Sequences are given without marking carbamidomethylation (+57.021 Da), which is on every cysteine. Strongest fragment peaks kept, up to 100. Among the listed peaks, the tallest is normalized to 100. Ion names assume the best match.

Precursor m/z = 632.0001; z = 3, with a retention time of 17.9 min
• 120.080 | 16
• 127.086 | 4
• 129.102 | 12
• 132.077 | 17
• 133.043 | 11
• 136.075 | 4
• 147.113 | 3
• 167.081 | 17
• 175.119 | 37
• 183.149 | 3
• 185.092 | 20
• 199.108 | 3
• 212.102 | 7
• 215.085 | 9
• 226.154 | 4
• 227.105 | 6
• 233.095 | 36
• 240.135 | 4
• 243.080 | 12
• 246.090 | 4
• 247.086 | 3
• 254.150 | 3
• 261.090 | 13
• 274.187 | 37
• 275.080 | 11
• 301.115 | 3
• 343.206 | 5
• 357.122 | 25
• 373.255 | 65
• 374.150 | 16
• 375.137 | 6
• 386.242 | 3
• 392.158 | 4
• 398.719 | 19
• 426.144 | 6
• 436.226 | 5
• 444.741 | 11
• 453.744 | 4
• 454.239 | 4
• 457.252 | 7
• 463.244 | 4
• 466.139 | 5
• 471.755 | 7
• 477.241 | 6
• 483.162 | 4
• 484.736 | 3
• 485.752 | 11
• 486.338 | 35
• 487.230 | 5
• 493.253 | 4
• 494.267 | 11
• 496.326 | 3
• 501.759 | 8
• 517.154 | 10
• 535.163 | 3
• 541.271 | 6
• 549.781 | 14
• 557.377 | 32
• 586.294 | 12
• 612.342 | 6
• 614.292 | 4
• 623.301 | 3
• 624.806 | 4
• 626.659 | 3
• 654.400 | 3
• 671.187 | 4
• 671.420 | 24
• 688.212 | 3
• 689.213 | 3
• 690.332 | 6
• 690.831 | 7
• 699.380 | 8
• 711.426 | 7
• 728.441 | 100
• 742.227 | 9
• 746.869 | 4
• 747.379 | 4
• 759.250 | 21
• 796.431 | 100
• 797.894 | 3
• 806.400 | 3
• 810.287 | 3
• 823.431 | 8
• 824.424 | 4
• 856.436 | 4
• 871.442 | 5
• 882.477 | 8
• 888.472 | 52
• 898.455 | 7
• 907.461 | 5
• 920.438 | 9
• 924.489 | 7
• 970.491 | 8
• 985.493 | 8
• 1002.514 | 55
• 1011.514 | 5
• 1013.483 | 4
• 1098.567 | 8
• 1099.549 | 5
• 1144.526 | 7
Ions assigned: 120.08 [imm(F)], 129.10 [b2^2+], 175.12 [y1], 343.21 [y3], 386.24 [b3], 398.72 [y7^2+], 453.74 [y8-H2O^2+], 454.24 [y8-NH3^2+], 457.25 [y4], 477.24 [b8-NH3^2+], 485.75 [b8^2+], 487.23 [int. PNFQ], 541.27 [b9-NH3^2+], 549.78 [b9^2+], 586.29 [y5], 612.34 [b5], 699.38 [y6], 796.43 [y7], 806.40 [b7-NH3], 823.43 [b7], 907.46 [y8-NH3], 924.49 [y8], 970.49 [b8], 1098.57 [b9]
Call: KKEPEPNFQPLENPAR
P(correct): 99%
PTMs: none
Chemical formula: C84H132N24O26
Calculated mass: 1892.9745 Da
Error: +2.1 ppm
Matched intensity: 26%
Probably co-isolated: EMNCGNAIVVR (2+), giving 261.09 [b2], 274.19 [y2], 373.26 [y3], 486.34 [y4], 535.16 [b4], 557.38 [y5], 671.42 [y6], 728.44 [y7], 888.47 [y8], 1002.51 [y9]

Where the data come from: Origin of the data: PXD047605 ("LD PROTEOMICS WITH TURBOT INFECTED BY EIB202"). The sample is from Scophthalmus maximus. Experimental condition: material: liver lipid droplets; time: 48 hours post-injection; treatment: PBS injection (control). The proteins were cleaved with trypsin. The fragmentation method was HCD, and the measurements were made on Q Exactive HF.